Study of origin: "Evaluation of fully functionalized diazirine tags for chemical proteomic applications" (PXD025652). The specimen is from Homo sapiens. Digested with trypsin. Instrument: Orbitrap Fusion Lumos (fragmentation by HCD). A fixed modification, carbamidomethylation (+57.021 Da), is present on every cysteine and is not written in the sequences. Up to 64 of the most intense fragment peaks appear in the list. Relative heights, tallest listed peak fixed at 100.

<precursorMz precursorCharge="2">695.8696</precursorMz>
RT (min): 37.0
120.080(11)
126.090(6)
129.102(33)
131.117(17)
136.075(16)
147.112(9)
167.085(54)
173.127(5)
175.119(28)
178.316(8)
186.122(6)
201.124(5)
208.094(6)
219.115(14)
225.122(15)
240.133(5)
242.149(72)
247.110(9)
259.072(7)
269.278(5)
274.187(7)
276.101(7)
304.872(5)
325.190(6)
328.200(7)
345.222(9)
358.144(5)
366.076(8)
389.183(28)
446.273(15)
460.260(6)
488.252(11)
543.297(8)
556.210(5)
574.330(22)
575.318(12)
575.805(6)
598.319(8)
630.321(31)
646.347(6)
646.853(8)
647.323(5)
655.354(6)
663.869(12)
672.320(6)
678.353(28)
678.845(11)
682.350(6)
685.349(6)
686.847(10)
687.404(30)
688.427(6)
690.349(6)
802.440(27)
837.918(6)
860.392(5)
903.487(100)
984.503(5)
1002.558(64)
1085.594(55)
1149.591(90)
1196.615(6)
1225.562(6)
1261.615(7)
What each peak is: 175.119 y1 | 274.187 y2 | 345.222 y3 | 446.273 y4 | 574.330 y5 | 802.440 y7 | 903.487 y8 | 1002.558 y9 | 1149.591 y10 | 242.149 b2 | 389.183 b3 | 488.252 b4 | 328.200 y3-NH3 | 1085.594 y10-CH4SO | 630.321 y11-H2O^2+ | 225.122 b2-NH3 | 460.260 a4 | 663.869 p-CH4SO^2+ | 173.127 int(VT-CO) | 201.124 int(VT) | 219.115 int(M(ox)V-CO) | 247.110 int(M(ox)V) | 276.101 int(QM(ox))
Best match: IQM(ox)VTDIQTAVR
Confidence in the match: confident
Close rivals: nothing close
Mods: oxidation on M3; Calculated mass: 1389.7286 Da; Intensity explained: 61%; Protein match: Prosaposin (PSAP, P07602); Organism: Homo sapiens; Neutral mass: 1389.725 Da; Specificity: one end was not made by the enzyme